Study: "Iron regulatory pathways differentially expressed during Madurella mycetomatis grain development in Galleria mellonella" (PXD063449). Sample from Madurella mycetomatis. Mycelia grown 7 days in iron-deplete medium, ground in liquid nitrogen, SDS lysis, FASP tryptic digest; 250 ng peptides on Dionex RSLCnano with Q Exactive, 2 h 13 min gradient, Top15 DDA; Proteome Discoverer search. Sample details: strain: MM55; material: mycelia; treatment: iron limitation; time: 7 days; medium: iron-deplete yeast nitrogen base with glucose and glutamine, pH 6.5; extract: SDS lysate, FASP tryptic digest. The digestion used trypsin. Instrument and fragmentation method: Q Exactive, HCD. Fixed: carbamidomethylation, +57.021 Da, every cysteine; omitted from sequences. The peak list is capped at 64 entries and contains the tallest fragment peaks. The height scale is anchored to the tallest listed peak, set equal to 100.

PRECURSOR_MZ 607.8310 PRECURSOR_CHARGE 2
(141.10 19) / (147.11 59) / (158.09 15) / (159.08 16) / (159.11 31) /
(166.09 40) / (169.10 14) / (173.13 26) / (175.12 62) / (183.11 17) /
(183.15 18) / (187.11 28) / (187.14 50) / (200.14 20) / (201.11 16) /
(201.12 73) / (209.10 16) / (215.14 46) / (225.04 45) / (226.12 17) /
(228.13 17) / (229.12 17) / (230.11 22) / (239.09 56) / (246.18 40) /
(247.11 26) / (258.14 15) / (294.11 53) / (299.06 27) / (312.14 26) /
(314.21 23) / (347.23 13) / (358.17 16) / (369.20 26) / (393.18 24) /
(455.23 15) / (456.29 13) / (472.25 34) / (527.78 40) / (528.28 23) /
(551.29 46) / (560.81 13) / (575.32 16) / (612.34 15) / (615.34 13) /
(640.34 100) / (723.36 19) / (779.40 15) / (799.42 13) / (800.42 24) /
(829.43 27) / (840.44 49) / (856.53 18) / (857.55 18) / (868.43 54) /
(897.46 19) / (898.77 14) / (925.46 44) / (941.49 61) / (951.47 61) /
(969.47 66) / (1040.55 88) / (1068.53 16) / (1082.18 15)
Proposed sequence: DISRPAPMTVK
Est. probability: 0.99
Next best: none close
Mods: none
Calculated monoisotopic mass: 1213.6489 Da
Precursor error: -1.2 ppm
Matched intensity: 38%
Protein: 5-methyltetrahydropteroyltriglutamate--homocysteine S-methyltransferase (MMYC01_210175, A0A175VRB1)
Species: Madurella mycetomatis
Precursor neutral mass: 1213.647 Da
Cleavage: one end was not made by the enzyme
Peak assignments:
(141.10 19) <?> / (147.11 59) <y1> / (158.09 15) <?> / (159.08 16) <?> / (159.11 31) <?> /
(166.09 40) <?> / (169.10 14) <?> / (173.13 26) <?> / (175.12 62) <?> / (183.11 17) <?> /
(183.15 18) <?> / (187.11 28) <?> / (187.14 50) <?> / (200.14 20) <?> / (201.11 16) <?> /
(201.12 73) <a2> / (209.10 16) <?> / (215.14 46) <?> / (225.04 45) <?> / (226.12 17) <?> /
(228.13 17) <?> / (229.12 17) <b2> / (230.11 22) <?> / (239.09 56) <?> / (246.18 40) <y2> /
(247.11 26) <?> / (258.14 15) <?> / (294.11 53) <?> / (299.06 27) <?> / (312.14 26) <?> /
(314.21 23) <?> / (347.23 13) <y3> / (358.17 16) <?> / (369.20 26) <b7++> / (393.18 24) <?> /
(455.23 15) <b4-NH3> / (456.29 13) <?> / (472.25 34) <b4> / (527.78 40) <?> / (528.28 23) <?> /
(551.29 46) <b5-H2O> / (560.81 13) <?> / (575.32 16) <y5> / (612.34 15) <a6> / (615.34 13) <?> /
(640.34 100) <b6> / (723.36 19) <?> / (779.40 15) <?> / (799.42 13) <?> / (800.42 24) <?> /
(829.43 27) <?> / (840.44 49) <a8> / (856.53 18) <?> / (857.55 18) <?> / (868.43 54) <b8> /
(897.46 19) <?> / (898.77 14) <?> / (925.46 44) <?> / (941.49 61) <a9> / (951.47 61) <b9-H2O> /
(969.47 66) <b9> / (1040.55 88) <?> / (1068.53 16) <?> / (1082.18 15) <?>